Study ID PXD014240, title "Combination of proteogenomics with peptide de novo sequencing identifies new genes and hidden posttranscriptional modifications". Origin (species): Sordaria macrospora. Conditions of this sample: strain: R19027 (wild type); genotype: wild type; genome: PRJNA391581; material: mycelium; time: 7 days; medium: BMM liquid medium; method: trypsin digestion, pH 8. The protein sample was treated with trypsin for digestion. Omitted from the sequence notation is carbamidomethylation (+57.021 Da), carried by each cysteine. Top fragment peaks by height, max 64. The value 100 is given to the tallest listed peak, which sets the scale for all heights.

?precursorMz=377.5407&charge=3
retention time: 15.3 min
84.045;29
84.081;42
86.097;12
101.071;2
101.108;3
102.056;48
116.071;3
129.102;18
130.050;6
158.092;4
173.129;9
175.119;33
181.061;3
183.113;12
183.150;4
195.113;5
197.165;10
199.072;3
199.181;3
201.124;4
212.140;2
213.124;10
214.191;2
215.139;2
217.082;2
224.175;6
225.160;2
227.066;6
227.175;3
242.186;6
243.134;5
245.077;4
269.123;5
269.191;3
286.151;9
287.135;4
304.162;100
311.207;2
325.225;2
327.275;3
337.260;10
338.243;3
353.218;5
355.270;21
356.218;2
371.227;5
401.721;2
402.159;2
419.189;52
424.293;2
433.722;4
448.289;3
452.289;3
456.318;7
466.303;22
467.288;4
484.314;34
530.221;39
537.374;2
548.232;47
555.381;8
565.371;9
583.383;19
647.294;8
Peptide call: EIIEQLTER
ID confidence: 0.80
Also possible: none
Neutral mass: 1129.600 Da
Fragment ions:
- y2, 304.162
- a1, 102.056
- y1, 175.119
- E-H2O immonium, 84.045
- L/I immonium, 86.097
- y2-H2O, 286.151
- b2, 243.134
- y1-NH3, 158.092
- y2-NH3, 287.135
- b3, 356.218
- Q immonium, 101.071
- a2, 215.139